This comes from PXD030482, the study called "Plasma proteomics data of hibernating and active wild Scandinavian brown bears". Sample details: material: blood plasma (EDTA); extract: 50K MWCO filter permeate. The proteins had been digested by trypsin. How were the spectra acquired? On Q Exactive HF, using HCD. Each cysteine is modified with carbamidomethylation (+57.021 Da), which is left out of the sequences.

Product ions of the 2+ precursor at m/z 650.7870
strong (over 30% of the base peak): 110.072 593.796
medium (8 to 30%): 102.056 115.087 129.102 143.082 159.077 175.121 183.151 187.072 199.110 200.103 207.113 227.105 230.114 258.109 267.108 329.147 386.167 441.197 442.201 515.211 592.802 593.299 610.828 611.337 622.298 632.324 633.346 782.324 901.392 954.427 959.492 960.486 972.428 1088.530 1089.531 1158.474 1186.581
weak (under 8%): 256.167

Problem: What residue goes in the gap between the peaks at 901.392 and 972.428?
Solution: The gap amounts to 71.036; the matching residue is alanine (A) at residue mass 71.037.

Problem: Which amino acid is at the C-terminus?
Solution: Threonine (T)

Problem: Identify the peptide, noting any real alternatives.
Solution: AAGEAGTEVEHET - 99%

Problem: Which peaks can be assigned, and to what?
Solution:
ion	m/z
y1-H2O	102.056
imm. H	110.072
a2	115.087
b2	143.082
b3	200.103
int(AGT)	230.114
int(AGE)	258.109
b4	329.147
y3	386.167
y4	515.211
y8	901.392
y9-H2O	954.427
y9	972.428

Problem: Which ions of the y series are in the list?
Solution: y3, y4, y8 and y9.